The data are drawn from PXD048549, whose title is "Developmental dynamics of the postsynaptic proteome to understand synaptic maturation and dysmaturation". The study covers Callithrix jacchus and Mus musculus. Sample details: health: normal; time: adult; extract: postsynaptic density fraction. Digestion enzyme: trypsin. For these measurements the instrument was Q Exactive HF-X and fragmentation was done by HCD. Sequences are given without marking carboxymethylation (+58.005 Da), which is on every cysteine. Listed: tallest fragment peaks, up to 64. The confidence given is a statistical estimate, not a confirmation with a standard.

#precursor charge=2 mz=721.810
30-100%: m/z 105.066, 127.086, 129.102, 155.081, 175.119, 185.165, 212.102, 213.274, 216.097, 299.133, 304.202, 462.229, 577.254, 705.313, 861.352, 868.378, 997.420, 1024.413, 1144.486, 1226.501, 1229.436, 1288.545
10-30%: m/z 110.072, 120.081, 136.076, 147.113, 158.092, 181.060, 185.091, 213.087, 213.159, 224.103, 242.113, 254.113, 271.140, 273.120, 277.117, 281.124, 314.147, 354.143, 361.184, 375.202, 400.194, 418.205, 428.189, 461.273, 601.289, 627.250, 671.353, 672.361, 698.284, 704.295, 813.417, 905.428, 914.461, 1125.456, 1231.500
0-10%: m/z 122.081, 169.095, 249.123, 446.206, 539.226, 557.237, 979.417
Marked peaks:
175.119  y1
361.184  y3
462.229  y4
577.254  y5
705.313  y6
868.378  y7
997.420  y8
1144.486  y9
1231.500  y10
1288.545  y11
155.081  b2
212.102  b3
299.133  b4
446.206  b5
158.092  y1-NH3
273.120  y2-NH3
979.417  y8-H2O
281.124  b4-H2O
428.189  b5-H2O
557.237  b6-H2O
127.086  a2
271.140  a4
418.205  a5
224.103  PGS-H2O internal
242.113  PGS internal
249.123  FE-CO internal
277.117  FE internal
120.081  imm F
136.076  imm Y
Proposed peptides:
  GPGSFEYQDTADR [99%]
Modified residues: none; Formula: C61H87N17O24; Cleavages seen: 10 of 12; Order taken from the database: G1-P2, A11-D12